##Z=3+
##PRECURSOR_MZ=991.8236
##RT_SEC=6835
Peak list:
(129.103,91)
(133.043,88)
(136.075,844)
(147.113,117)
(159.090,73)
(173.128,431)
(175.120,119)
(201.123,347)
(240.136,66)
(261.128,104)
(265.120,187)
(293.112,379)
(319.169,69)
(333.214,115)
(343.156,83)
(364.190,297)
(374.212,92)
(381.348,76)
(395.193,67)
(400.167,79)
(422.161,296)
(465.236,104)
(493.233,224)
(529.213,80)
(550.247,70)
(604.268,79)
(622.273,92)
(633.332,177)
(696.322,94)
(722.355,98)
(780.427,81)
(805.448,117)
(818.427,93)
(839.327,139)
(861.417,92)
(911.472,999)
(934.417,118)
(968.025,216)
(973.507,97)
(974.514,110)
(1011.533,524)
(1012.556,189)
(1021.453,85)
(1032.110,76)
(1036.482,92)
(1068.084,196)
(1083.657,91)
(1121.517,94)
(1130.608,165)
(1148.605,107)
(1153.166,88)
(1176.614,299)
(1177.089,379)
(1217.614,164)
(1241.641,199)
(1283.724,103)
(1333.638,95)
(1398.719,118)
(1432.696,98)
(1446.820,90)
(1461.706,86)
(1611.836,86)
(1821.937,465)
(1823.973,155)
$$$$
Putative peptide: SLYEEGC[Carbamidomethyl]LSIPDYYAEVERPAVVSVK [99%]
Explained intensity: 62%
Bond coverage: 14 of 25
From protein: Peptide deformylase (def, Q1MM81)
Organism: Rhizobium johnstonii
Order taken from the database: S1-L2, G6-C7, P11-D12, A15-E16, V17-V23, S24-V25
Assignments: y1-H2O (129.103), immonium C(cam) (133.043), immonium Y (136.075), y1 (147.113), a2 (173.128), b2 (201.123), int YE-CO (265.120), int YE (293.112), y3 (333.214), b3 (364.190), int YEE (422.161), a4 (465.236), b4 (493.233), b5-H2O (604.268), b5 (622.273), y14 2+ (805.448), b7 (839.327), y16 2+ (911.472), y17 2+ (968.025), y18 2+ (1011.533), y19 2+ (1068.084), y10 (1083.657), y21 2+ (1176.614), y12 (1283.724), y13 (1446.820), y16 (1821.937)

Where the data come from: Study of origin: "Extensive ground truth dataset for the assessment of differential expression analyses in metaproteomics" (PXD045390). The proteins underwent trypsin digestion. Setup: Orbitrap Exploris 480, HCD.